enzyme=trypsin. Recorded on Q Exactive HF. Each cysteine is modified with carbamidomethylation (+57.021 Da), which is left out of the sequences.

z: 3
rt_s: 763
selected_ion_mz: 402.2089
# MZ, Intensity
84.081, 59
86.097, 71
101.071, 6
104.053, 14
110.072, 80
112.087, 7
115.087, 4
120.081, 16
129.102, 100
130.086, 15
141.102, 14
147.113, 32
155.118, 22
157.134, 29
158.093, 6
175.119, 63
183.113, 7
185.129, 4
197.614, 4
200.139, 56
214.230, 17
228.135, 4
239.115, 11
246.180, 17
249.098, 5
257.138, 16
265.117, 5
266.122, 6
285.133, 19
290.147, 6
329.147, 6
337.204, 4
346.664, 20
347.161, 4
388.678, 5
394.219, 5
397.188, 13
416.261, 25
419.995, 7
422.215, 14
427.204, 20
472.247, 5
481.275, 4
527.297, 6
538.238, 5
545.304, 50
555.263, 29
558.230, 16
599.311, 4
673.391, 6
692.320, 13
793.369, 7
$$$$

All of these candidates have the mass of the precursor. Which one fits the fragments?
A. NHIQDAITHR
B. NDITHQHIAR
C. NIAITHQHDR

Result: C, NIAITHQHDR.

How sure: 90%
Peak annotations:
- 110.072: imm(H)
- 86.097: imm(L/I)
- 175.119: y1
- 200.139: a2
- 555.263: y4
- 157.134: int(IA-28)
- 346.664: y5^2+
- 427.204: y3
- 397.188: y6^2+
- 692.320: y5
- 239.115: int(TH)
- 112.087: imm(R-17)
- 793.369: y6
- 158.093: y1-17
- 290.147: y2
- 101.071: imm(Q)
- 388.678: y6-17^2+
- 538.238: y4-17
- 185.129: int(IA)
- 228.135: b2